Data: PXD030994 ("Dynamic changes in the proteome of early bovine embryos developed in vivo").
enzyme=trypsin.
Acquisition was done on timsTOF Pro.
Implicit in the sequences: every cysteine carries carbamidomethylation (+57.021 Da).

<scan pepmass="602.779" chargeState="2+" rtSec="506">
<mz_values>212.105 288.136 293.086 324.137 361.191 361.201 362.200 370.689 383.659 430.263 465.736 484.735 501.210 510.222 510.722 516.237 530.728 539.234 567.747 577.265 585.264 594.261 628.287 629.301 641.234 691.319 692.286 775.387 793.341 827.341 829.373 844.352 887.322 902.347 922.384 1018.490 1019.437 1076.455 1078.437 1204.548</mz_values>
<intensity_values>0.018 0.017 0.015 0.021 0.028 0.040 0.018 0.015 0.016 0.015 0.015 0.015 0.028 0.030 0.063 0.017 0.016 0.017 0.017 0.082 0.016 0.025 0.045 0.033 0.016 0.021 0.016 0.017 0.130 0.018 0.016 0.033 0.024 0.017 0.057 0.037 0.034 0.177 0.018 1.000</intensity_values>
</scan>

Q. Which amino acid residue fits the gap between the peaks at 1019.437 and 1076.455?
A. Measured gap 57.018 versus residue mass 57.021: a match to glycine (G).

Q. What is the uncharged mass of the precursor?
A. First m/z − 1.00728, then × 2: 1203.543 Da.

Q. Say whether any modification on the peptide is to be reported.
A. No modifications to list.

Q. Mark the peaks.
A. {"prec": 1204.548, "y9": 1076.455, "y6": 793.341, "y4": 577.265, "y7": 922.384, "b6": 628.287, "y2": 361.201, "y8": 1019.437, "b8": 844.352, "y8++": 510.222, "y8-H2O++": 501.210, "prec-NH3++": 594.261, "b8-NH3": 827.341, "y5": 692.286}

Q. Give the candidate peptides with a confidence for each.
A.
  KGPETDSEWR (99%)

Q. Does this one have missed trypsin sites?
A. 1, on the C-terminal side of K1.

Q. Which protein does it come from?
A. Eukaryotic translation initiation factor 3 subunit A (EIF3A, A0AAA9S6A7), residues 901 to 910.